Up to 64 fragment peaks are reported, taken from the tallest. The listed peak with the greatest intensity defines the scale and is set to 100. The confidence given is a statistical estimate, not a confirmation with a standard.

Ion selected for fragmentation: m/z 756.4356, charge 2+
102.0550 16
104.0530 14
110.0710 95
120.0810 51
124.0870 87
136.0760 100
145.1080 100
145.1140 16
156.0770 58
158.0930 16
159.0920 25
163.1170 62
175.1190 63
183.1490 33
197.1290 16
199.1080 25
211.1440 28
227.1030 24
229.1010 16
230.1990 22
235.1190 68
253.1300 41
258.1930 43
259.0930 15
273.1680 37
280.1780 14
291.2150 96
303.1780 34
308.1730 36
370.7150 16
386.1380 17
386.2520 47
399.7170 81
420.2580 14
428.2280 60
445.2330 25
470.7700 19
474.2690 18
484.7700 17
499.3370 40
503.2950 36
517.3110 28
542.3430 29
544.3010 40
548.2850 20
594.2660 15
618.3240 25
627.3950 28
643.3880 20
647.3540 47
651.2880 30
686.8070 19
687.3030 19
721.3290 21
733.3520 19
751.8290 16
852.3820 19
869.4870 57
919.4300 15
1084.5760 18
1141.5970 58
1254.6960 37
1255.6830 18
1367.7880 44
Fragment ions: 175.1190: y(1); 303.1780: y(2); 869.4870: y(7); 1084.5760: y(9); 1141.5970: y(10); 258.1930: b(1); 542.3430: b(4); 643.3880: b(5); 158.0930: y(1)-NH3; 230.1990: a(1); 102.0550: imm E; 145.1080: whole tag
Best match: [+144.1021]-LLGNTPLNLEQR, 0.99
Elemental formula: C63[13C]3H114N19[15N]O20
Explained intensity: 21%
Backbone bonds with an ion: 7 of 11
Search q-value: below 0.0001
Species: Mus musculus
Residues the ladder does not order: P6-E10

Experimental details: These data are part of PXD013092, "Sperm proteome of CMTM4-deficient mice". Organism(s): Mus musculus. Experimental condition: material: sperm; itraq mix: Cmtm4 knockout and wild type. The sample was digested using trypsin. MS/MS acquired on Q Exactive.